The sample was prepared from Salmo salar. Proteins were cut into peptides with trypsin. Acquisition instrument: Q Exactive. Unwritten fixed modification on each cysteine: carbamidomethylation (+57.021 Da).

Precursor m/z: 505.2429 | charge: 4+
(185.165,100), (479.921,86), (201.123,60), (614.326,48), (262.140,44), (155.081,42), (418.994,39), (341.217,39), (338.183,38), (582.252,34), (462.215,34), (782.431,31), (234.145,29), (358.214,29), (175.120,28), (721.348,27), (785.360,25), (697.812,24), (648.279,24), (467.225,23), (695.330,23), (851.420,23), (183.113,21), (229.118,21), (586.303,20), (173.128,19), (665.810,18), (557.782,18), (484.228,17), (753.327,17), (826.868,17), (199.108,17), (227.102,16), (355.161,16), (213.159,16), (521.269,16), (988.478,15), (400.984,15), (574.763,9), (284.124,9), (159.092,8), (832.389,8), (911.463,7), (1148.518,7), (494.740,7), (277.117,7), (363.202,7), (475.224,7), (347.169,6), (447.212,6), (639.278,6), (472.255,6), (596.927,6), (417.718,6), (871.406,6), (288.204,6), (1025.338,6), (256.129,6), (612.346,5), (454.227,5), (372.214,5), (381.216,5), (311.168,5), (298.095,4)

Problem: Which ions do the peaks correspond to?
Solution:
234.145  y2
521.269  y4
851.420  y7
988.478  y8
494.740  y8++
1148.518  y9
574.763  y9++
648.279  y10++
697.812  y11++
213.159  b2
639.278  y10-H2O++
665.810  y11-CH4SO++
753.327  y12-NH3++
185.165  a2
284.124  internal GPE
355.161  internal PEQ
454.227  internal PEQV
159.092  Imm-W

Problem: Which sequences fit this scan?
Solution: LVGPEQVM[Oxidation]CHSDKTWSK
Confidence: high, 99%

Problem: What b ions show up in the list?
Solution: b2.

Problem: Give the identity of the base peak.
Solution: m/z 185.165, ion a2, the first 2 residues (LV), charge 1+, minus CO.

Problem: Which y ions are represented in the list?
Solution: y2, y4, y7, y8, y9, y10 and y11.

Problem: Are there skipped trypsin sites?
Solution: No cut occurred after K13, so the count is 1.